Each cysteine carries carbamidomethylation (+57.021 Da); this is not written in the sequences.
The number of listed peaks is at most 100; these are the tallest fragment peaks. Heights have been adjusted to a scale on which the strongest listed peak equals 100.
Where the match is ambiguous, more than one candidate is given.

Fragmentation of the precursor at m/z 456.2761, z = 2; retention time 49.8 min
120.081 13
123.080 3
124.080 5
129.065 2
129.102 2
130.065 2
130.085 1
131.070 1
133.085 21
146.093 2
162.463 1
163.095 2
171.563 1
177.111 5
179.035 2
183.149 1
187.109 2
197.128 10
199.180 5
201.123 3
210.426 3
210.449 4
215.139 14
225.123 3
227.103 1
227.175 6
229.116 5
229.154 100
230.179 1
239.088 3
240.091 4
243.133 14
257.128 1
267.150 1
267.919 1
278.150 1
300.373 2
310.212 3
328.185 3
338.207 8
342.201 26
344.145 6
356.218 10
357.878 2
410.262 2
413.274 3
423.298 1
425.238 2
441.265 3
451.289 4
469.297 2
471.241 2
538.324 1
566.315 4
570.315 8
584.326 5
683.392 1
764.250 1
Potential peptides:
  EIIIDVPL	98%
Chemical formula: C43H74N8O13 | Theoretical neutral mass: 910.5375 Da | Precursor error: +0.1 ppm | Matched intensity: 66% | Observed mass: 910.538 Da | Peptide ends: one end was not made by the enzyme | Stretches of unproven order: E1-I2, P7-L8
Explained peaks:
197.128 → internal VP
199.180 → internal II-CO
201.123 → internal ID-CO
215.139 → a2
225.123 → b2-H2O
227.175 → internal II
229.116 → internal ID
229.154 → y2
243.133 → b2
310.212 → y3-H2O
328.185 → internal IDV
338.207 → b3-H2O
342.201 → internal IID
356.218 → b3
425.238 → y4-H2O
451.289 → b4-H2O
469.297 → b4
538.324 → y5-H2O
566.315 → b5-H2O
584.326 → b5
683.392 → b6

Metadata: Source organism: Arabidopsis thaliana. Thylakoids from rosettes solubilised with digitonin, fractions pelleted by differential centrifugation; short SDS-PAGE, in-gel trypsin digestion; C18 nanoLC 60 min gradient, Q Exactive HF data-dependent MS/MS, iRT peptides spiked. Sample details: strain: Col-0; genotype: wild type; material: thylakoid stroma lamellae fraction. Proteins were cut into peptides with trypsin. MS/MS fragmentation: HCD.